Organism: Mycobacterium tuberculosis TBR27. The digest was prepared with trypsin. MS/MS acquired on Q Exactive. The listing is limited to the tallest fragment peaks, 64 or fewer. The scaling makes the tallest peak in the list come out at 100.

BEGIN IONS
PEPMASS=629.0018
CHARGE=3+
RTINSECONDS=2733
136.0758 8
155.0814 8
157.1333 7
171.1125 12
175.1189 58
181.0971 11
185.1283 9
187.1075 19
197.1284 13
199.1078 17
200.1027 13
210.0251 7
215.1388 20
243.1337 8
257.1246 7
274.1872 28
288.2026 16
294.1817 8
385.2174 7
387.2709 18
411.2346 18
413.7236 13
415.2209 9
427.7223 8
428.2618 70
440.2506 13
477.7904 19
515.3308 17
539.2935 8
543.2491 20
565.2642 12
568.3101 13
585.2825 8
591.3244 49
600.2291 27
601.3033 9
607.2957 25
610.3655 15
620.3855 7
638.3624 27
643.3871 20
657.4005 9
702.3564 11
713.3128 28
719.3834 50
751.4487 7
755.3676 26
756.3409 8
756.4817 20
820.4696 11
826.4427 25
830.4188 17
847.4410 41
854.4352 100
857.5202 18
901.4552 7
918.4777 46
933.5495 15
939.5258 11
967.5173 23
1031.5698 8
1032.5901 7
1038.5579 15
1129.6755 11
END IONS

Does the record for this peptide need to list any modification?
Nope.

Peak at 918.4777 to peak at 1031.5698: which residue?
Observed difference: 113.0921. Matching residue: leucine or isoleucine (L/I). Residue mass: 113.0841.

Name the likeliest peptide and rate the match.
TDIRDPGVIAQQYPGVR
Estimated confidence: 98%
Competing matches: none in contention

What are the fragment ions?
imm(Y) 136.0758; int(PG) 155.0814; int(IA-CO) 157.1333; y1 175.1189; int(IA) 185.1283; int(AQ) 200.1027; int(QQ) 257.1246; y2 274.1872; int(DIR) 385.2174; y4-NH3 411.2346; b8 2+ 427.7223; y4 428.2618; y5 591.3244; y6-NH3 702.3564; y6 719.3834; b7 755.3676; y15-NH3 2+ 826.4427; y7-NH3 830.4188; y7 847.4410; b8 854.4352; y8-NH3 901.4552; y8 918.4777; a9 939.5258; b9 967.5173; y9 1031.5698; y9 iso1 1032.5901; b10 1038.5579
Likely also present: KPVLYVGGGVIR (2+, m/z 629.39): y2 288.2026; y3 387.2709; y7 657.4005; y8 820.4696; y9 933.5495; y11 1129.6755